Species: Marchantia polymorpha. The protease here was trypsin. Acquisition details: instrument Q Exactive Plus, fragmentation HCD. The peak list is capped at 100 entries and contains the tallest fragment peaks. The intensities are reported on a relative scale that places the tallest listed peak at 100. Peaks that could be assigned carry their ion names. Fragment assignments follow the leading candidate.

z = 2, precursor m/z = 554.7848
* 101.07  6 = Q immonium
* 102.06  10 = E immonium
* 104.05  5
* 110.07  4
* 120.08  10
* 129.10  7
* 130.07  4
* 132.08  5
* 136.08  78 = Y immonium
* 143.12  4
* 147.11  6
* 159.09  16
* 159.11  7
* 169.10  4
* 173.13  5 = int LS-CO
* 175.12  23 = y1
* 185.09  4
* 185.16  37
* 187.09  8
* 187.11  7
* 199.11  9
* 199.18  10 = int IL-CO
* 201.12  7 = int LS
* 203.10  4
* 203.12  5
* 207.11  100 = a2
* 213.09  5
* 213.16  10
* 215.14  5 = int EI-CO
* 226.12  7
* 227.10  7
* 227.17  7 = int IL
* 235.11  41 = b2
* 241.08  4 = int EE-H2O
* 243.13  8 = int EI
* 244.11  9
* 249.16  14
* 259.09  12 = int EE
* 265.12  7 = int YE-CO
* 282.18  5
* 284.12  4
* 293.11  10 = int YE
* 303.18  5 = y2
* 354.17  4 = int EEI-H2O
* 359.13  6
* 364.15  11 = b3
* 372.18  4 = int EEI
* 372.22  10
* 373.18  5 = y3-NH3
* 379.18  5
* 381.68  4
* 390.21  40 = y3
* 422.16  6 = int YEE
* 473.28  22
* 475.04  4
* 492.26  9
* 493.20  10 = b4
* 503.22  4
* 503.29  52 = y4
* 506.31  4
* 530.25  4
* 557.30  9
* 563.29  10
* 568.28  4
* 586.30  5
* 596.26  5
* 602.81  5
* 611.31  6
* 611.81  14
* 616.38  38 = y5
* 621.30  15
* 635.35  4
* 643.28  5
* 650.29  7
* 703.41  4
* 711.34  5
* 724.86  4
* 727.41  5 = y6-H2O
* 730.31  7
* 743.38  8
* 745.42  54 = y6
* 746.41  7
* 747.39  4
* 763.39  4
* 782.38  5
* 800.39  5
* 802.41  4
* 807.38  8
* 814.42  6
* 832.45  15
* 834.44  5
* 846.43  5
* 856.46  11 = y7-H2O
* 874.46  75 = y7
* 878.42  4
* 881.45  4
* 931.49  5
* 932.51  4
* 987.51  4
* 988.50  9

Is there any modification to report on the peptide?
No, none.

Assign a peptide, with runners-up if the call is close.
AYEEILSQR (99%)

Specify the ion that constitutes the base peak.
m/z: 207.11 | Ion: a2 | Description: the first 2 residues (AY), charge 1+, minus CO